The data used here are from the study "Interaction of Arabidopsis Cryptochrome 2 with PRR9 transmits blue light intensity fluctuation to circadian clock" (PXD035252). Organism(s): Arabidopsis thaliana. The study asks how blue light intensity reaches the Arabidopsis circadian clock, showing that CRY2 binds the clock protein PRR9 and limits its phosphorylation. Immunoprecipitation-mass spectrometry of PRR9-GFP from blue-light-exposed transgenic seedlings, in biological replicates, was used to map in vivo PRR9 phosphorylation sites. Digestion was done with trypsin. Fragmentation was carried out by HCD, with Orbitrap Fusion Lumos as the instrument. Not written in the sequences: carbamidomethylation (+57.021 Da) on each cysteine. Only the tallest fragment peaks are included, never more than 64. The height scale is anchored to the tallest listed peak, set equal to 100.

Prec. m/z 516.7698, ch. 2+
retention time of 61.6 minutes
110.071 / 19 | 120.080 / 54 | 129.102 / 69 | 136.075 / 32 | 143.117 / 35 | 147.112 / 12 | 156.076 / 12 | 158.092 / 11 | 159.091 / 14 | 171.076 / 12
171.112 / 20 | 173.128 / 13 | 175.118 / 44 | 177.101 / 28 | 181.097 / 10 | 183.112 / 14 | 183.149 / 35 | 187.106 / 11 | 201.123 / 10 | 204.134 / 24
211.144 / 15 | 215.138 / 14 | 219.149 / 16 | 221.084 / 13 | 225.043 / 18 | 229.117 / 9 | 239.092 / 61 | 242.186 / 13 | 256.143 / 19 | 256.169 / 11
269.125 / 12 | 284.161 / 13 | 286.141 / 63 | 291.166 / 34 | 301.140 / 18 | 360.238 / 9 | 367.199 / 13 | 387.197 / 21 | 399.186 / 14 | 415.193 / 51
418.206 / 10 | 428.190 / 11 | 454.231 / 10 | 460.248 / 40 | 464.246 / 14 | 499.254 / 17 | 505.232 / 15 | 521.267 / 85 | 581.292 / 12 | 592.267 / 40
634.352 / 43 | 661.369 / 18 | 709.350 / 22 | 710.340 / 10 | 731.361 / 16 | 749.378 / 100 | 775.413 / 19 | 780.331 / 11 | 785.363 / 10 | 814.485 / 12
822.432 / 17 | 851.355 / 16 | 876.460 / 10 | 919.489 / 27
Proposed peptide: [Acetyl]-AGLDLGTTSR
Confidence: 99%
Not ruled out: -
Modified residues: acetylation on the N-terminus
Intensity explained: 33%
Precursor neutral mass: 1031.525 Da
Explained peaks: y(1)-NH3+ (158.092), b(2)+ (171.076), y(1)+ (175.118), a(3)+ (256.169), b(3)+ (284.161), GLD internal (286.141), b(4)+ (399.186), y(9)++ (460.248), y(4)+ (464.246), y(5)+ (521.267), y(6)+ (634.352), y(7)-H2O+ (731.361), y(7)+ (749.378), y(9)+ (919.489)